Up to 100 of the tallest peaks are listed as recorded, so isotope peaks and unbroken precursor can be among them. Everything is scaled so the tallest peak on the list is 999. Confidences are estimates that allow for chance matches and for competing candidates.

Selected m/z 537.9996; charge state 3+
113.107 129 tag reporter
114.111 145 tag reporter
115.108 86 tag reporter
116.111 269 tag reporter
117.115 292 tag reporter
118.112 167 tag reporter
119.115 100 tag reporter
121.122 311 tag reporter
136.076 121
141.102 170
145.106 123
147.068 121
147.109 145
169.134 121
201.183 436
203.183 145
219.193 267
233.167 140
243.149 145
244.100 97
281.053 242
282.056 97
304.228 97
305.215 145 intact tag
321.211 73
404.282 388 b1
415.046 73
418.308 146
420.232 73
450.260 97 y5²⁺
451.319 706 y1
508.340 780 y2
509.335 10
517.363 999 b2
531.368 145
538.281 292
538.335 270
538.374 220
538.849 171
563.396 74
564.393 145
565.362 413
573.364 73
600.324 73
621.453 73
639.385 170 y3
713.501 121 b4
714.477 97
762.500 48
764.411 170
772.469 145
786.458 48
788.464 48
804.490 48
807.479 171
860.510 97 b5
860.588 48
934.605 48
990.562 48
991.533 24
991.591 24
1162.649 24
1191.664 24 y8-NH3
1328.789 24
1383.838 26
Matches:
1. (+304.21)-VIPVM(+15.99)LMGK(+304.21): almost certain
Molecular formula: C59[13C]14H130N16[15N]2O17S2
Intensity explained: 46%
Bond coverage: 7 of 8
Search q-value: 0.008
Protein: Adenosine 3'-phospho 5'-phosphosulfate transporter 1 (SLC35B2, Q8TB61)
Location: 220-228
Taxon: Homo sapiens
Measured neutral mass: 1610.977 Da
Stretches of unproven order: P3-V4

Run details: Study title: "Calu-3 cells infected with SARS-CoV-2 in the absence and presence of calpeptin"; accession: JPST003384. The specimen is from Homo sapiens. Sample details: strain: Calu-3; material: cells. Protease for the digest: trypsin. Mass spectrometer: TripleTOF 5600.